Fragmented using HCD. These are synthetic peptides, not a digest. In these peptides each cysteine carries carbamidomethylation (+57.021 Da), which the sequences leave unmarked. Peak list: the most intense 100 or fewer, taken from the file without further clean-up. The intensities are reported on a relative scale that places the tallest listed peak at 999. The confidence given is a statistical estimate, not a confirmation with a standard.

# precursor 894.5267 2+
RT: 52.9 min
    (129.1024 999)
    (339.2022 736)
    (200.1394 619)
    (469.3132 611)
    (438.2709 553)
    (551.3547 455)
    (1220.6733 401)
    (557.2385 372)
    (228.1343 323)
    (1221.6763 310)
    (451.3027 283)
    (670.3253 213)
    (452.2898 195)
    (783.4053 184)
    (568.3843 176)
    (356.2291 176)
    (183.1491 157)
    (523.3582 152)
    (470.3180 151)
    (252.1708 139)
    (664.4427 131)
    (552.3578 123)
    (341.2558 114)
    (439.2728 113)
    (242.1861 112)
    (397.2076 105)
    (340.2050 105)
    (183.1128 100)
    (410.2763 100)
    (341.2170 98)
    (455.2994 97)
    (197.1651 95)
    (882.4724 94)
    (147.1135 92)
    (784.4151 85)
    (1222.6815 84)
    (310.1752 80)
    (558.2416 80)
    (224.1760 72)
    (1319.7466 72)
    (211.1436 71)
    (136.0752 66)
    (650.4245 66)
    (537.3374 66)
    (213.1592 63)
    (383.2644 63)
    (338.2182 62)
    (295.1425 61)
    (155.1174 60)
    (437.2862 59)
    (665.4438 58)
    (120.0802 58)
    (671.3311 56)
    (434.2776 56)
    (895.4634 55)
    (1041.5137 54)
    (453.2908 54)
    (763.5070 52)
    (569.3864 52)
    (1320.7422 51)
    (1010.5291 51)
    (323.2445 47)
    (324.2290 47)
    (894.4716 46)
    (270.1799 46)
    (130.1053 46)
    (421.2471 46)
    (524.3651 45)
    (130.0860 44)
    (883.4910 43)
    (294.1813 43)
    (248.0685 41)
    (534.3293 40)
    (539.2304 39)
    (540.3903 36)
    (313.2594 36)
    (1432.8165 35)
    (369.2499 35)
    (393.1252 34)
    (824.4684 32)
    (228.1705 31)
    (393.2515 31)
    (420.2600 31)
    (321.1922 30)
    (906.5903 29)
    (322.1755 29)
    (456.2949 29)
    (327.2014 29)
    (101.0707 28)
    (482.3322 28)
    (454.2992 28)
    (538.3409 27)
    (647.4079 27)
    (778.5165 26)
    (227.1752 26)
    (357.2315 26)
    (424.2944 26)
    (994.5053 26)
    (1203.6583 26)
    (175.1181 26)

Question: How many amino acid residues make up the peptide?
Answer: It contains 15 residues.

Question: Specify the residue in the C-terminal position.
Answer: K, lysine.

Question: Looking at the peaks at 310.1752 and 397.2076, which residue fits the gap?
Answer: Gap of 87.0324 observed, consistent with residue mass 87.0320 for serine (S).

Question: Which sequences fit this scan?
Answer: NLKLVPLQVLICSYK
Probability correct: 0.99
Not ruled out: none

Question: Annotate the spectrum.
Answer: 147.1135 (y1) | 310.1752 (y2) | 397.2076 (y3) | 557.2385 (y4) | 670.3253 (y5) | 783.4053 (y6) | 882.4724 (y7) | 1010.5291 (y8) | 1220.6733 (y10) | 1319.7466 (y11) | 1432.8165 (y12) | 228.1343 (b2) | 356.2291 (b3) | 469.3132 (b4) | 568.3843 (b5) | 778.5165 (b7) | 906.5903 (b8) | 129.1024 (y1-18) | 130.0860 (y1-17) | 539.2304 (y4-18) | 1203.6583 (y10-17) | 338.2182 (b3-18) | 339.2022 (b3-17) | 451.3027 (b4-18) | 452.2898 (b4-17) | 551.3547 (b5-17) | 200.1394 (a2) | 540.3903 (a5) | 183.1491 (internal PL-28) | 211.1436 (internal PL) | 213.1592 (internal LV) | 227.1752 (internal LI) | 242.1861 (internal LK) | 248.0685 (internal CS) | 341.2170 (internal LQV) | 341.2558 (internal KLV) | 438.2709 (internal VPLQ) | 454.2992 (internal LQVL) | 664.4427 (internal PLQVLI) | 101.0707 (Imm-Q) | 136.0752 (Imm-Y) | 130.1053 (y1-18 iso1) | 340.2050 (b3-17 iso1) | 357.2315 (b3 iso1) | 439.2728 (internal VPLQ iso1) | 453.2908 (b4-17 iso1) | 470.3180 (b4 iso1) | 552.3578 (b5-17 iso1) | 558.2416 (y4 iso1) | 569.3864 (b5 iso1) | 665.4438 (internal PLQVLI iso1) | 671.3311 (y5 iso1) | 784.4151 (y6 iso1) | 1221.6763 (y10 iso1) | 1222.6815 (y10 iso2) | 1320.7422 (y11 iso1)

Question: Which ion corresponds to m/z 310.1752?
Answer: The identity of the m/z 310.1752 peak is y2: the last 2 residues (YK), charge 1+.